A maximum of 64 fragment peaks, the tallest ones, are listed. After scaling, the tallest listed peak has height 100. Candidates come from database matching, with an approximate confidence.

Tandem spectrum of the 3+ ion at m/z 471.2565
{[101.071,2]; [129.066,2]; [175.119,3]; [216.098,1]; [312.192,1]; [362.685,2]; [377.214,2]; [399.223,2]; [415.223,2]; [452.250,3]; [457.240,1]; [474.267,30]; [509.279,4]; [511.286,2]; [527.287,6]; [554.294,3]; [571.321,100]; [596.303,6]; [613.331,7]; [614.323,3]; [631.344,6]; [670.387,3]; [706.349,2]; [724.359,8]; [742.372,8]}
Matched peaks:
immonium Q	101.071
internal-AG	129.066
y(1)	175.119
internal-SQ	216.098
b(3)	312.192
y(3)	377.214
b(4)	399.223
b(5)-18	452.250
y(4)-17	457.240
y(4)	474.267
b(6)-18	509.279
b(6)	527.287
y(5)-17	554.294
y(5)	571.321
b(7)-18	596.303
b(7)	614.323
y(6)	670.387
b(8)-18	724.359
b(8)	742.372
ID: TPLSAGSQVPPTTR
Confidence: firm
PTMs: none; Elemental formula: C60H102N18O21; Mass error: +0.7 ppm; Bond coverage: 9 of 13; Species: Acanthamoeba castellanii; Order not fixed by the main ion series: T1-L3, A5-G6

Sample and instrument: Organism(s): Acanthamoeba castellanii str. Neff. The sample: strain: Neff; material: purified mature cyst walls. Proteolysis: trypsin.